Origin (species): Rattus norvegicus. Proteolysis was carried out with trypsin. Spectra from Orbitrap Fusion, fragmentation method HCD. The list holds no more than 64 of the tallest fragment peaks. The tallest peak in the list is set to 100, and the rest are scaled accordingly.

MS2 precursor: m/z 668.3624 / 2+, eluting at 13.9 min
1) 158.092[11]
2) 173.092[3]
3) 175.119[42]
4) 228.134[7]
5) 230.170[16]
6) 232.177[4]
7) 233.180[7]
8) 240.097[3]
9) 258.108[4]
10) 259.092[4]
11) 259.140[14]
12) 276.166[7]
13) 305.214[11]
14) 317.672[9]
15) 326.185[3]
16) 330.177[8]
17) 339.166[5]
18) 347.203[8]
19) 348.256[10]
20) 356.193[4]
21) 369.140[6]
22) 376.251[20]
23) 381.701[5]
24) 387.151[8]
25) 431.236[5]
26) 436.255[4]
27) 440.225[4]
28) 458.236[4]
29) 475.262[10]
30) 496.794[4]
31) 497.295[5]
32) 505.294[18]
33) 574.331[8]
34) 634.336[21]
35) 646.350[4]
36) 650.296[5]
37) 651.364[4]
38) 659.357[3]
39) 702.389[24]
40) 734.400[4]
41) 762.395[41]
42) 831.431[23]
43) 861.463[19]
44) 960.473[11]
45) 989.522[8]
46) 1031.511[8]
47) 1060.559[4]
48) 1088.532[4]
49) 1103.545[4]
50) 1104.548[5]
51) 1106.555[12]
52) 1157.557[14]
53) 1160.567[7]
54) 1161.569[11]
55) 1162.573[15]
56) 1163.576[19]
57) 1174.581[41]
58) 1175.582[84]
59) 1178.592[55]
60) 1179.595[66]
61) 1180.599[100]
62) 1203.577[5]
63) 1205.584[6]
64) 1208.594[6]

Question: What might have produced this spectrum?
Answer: [TMTpro]-AEEQVQATR, very strong

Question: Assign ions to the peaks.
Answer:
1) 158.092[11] y1-NH3
2) 173.092[3] unknown
3) 175.119[42] y1
4) 228.134[7] unknown
5) 230.170[16] unknown
6) 232.177[4] unknown
7) 233.180[7] unknown
8) 240.097[3] unknown
9) 258.108[4] unknown
10) 259.092[4] unknown
11) 259.140[14] y2-NH3
12) 276.166[7] y2
13) 305.214[11] tag ion
14) 317.672[9] unknown
15) 326.185[3] unknown
16) 330.177[8] y3-NH3
17) 339.166[5] unknown
18) 347.203[8] y3
19) 348.256[10] a1
20) 356.193[4] int. QVQ
21) 369.140[6] int. EEQ-H2O
22) 376.251[20] b1
23) 381.701[5] unknown
24) 387.151[8] int. EEQ
25) 431.236[5] unknown
26) 436.255[4] unknown
27) 440.225[4] unknown
28) 458.236[4] y4-NH3
29) 475.262[10] y4
30) 496.794[4] unknown
31) 497.295[5] unknown
32) 505.294[18] b2
33) 574.331[8] y5
34) 634.336[21] b3
35) 646.350[4] unknown
36) 650.296[5] unknown
37) 651.364[4] unknown
38) 659.357[3] precursor-H2O²⁺
39) 702.389[24] y6
40) 734.400[4] a4
41) 762.395[41] b4
42) 831.431[23] y7
43) 861.463[19] b5
44) 960.473[11] y8
45) 989.522[8] b6
46) 1031.511[8] unknown
47) 1060.559[4] b7
48) 1088.532[4] unknown
49) 1103.545[4] unknown
50) 1104.548[5] unknown
51) 1106.555[12] unknown
52) 1157.557[14] unknown
53) 1160.567[7] unknown
54) 1161.569[11] unknown
55) 1162.573[15] unknown
56) 1163.576[19] unknown
57) 1174.581[41] unknown
58) 1175.582[84] unknown
59) 1178.592[55] unknown
60) 1179.595[66] unknown
61) 1180.599[100] unknown
62) 1203.577[5] unknown
63) 1205.584[6] unknown
64) 1208.594[6] unknown

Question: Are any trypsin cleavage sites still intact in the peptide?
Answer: Zero missed sites.

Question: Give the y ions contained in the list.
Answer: y1, y2, y3, y4, y5, y6, y7 and y8.

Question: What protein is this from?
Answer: Tax1-binding protein 1 homolog (Tax1bp1, Q66HA4), residues 359 to 367 (not unique: other genes encoding it, 1).

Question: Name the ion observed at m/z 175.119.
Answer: What appears at m/z 175.119 is y1, namely the last residue (R), charge 1+.